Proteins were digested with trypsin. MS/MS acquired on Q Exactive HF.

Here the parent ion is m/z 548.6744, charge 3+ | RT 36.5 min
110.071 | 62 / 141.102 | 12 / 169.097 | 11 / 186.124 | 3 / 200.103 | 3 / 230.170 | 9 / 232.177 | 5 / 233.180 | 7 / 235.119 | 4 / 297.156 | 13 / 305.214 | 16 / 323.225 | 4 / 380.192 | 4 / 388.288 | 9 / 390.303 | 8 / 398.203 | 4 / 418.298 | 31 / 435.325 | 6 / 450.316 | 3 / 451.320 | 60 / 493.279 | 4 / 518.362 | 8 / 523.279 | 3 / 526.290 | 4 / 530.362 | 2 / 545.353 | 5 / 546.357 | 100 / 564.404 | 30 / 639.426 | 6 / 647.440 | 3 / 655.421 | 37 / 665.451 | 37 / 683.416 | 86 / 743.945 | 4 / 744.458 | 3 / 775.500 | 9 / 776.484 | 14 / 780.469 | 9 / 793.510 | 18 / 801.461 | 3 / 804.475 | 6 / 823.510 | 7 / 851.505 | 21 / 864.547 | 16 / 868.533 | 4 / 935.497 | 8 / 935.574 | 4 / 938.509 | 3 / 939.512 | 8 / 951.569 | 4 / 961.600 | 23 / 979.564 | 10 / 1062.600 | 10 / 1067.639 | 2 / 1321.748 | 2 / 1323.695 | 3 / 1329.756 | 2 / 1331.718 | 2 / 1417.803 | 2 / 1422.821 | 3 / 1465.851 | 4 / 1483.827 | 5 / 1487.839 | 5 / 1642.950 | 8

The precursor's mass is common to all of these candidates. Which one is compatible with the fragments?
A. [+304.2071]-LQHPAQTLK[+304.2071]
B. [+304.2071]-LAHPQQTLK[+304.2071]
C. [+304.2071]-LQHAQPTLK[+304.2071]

Choose A, [+304.2071]-LQHPAQTLK[+304.2071]. Ion matches (b and y): 12 for A, 7 for B and 8 for C.

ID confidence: firm
Assigned peaks: 110.071 -> immonium H | 141.102 -> internal PA-CO | 169.097 -> internal PA | 200.103 -> internal AQ | 235.119 -> internal HP | 297.156 -> internal PAQ | 305.214 -> cleaved tag | 390.303 -> a_1 | 398.203 -> internal PAQT | 418.298 -> b_1 | 451.320 -> y_1 | 518.362 -> a_2 | 546.357 -> b_2 | 564.404 -> y_2 | 647.440 -> y_3-H2O | 655.421 -> a_3 | 665.451 -> y_3 | 683.416 -> b_3 | 775.500 -> y_4-H2O | 776.484 -> y_4-NH3 | 780.469 -> b_4 | 793.510 -> y_4 | 823.510 -> a_5 | 851.505 -> b_5 | 864.547 -> y_5 | 951.569 -> a_6 | 961.600 -> y_6 | 979.564 -> b_6 | 1062.600 -> b_7-H2O